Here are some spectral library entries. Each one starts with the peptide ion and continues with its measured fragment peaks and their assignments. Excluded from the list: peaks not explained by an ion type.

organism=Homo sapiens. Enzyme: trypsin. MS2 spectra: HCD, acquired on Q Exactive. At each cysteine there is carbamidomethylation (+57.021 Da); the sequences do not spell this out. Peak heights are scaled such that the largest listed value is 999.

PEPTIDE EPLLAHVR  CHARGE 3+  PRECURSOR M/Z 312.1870
• m/z: 102.055 Int.: 48 (a1)
• m/z: 110.072 Int.: 376 (imm(H))
• m/z: 112.088 Int.: 29 (imm(R-NH3))
• m/z: 157.134 Int.: 189 (internal LA-CO)
• m/z: 158.092 Int.: 46 (y1-NH3)
• m/z: 175.119 Int.: 412 (y1)
• m/z: 183.149 Int.: 164 (internal PL-CO)
• m/z: 185.129 Int.: 79 (internal LA)
• m/z: 199.181 Int.: 432 (internal LL-CO)
• m/z: 206.127 Int.: 999 (y3 2+)
• m/z: 209.140 Int.: 30 (internal HV-CO)
• m/z: 211.144 Int.: 64 (internal PL)
• m/z: 227.176 Int.: 122 (internal LL)
• m/z: 237.134 Int.: 47 (internal HV)
• m/z: 241.645 Int.: 611 (y4 2+)
• m/z: 257.161 Int.: 37 (y2-NH3)
• m/z: 269.173 Int.: 190 (y7 3+)
• m/z: 274.188 Int.: 357 (y2)
• m/z: 298.187 Int.: 374 (y5 2+)
• m/z: 308.171 Int.: 36 (internal AHV)
• m/z: 322.186 Int.: 70 (internal LAH)
• m/z: 354.730 Int.: 100 (y6 2+)
• m/z: 394.219 Int.: 41 (y3-NH3)
• m/z: 411.247 Int.: 424 (y3)
• m/z: 465.254 Int.: 63 (y4-NH3)
• m/z: 482.284 Int.: 911 (y4)
• m/z: 595.367 Int.: 289 (y5)
• m/z: 708.451 Int.: 29 (y6)
How sure: high

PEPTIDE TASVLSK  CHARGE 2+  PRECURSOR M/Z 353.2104
• m/z: 129.102 Int.: 503 (y1-H2O)
• m/z: 130.086 Int.: 179 (y1-NH3)
• m/z: 145.097 Int.: 999 (a2)
• m/z: 147.112 Int.: 302 (y1)
• m/z: 155.081 Int.: 106 (b2-H2O)
• m/z: 173.091 Int.: 414 (b2)
• m/z: 216.133 Int.: 60 (y2-H2O)
• m/z: 234.144 Int.: 326 (y2)
• m/z: 300.190 Int.: 57 (internal SVL)
• m/z: 347.228 Int.: 263 (y3)
• m/z: 387.223 Int.: 55 (internal SVLS)
• m/z: 533.328 Int.: 461 (y5)
• m/z: 604.360 Int.: 176 (y6)
How sure: high

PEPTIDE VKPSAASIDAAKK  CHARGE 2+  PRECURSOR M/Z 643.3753
• m/z: 129.102 Int.: 999 (y1-H2O)
• m/z: 130.086 Int.: 32 (y1-NH3)
• m/z: 147.113 Int.: 52 (y1)
• m/z: 211.145 Int.: 17 (b2-NH3)
• m/z: 228.170 Int.: 56 (b2)
• m/z: 230.111 Int.: 19 (internal SAA)
• m/z: 238.119 Int.: 27 (internal PSA-H2O)
• m/z: 256.129 Int.: 54 (internal PSA)
• m/z: 258.108 Int.: 26 (internal DAA)
• m/z: 275.208 Int.: 25 (y2)
• m/z: 327.165 Int.: 47 (internal PSAA)
• m/z: 417.283 Int.: 39 (y4)
• m/z: 529.795 Int.: 238 (y11 2+)
• m/z: 532.310 Int.: 16 (y5)
• m/z: 585.330 Int.: 15 (y12-NH3 2+)
• m/z: 593.839 Int.: 39 (y12 2+)
• m/z: 732.420 Int.: 35 (y7)
• m/z: 803.461 Int.: 32 (y8)
• m/z: 874.498 Int.: 62 (y9)
• m/z: 1040.577 Int.: 24 (y11-H2O)
• m/z: 1058.583 Int.: 303 (y11)
How sure: high

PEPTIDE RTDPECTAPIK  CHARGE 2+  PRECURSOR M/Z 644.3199
• m/z: 102.055 Int.: 270 (imm(E))
• m/z: 129.102 Int.: 999 (y1-H2O)
• m/z: 130.086 Int.: 350 (y1-NH3)
• m/z: 133.043 Int.: 79 (imm(C(cam)))
• m/z: 147.113 Int.: 613 (y1)
• m/z: 260.196 Int.: 94 (y2)
• m/z: 357.250 Int.: 389 (y3)
• m/z: 373.184 Int.: 551 (b3)
• m/z: 599.277 Int.: 139 (b5)
• m/z: 842.350 Int.: 96 (b7-H2O)
• m/z: 860.343 Int.: 103 (b7)
• m/z: 903.391 Int.: 214 (a8)
• m/z: 915.454 Int.: 213 (y8)
• m/z: 931.391 Int.: 538 (b8)
• m/z: 1113.521 Int.: 152 (y10-H2O)
• m/z: 1141.524 Int.: 129 (b10)
How sure: high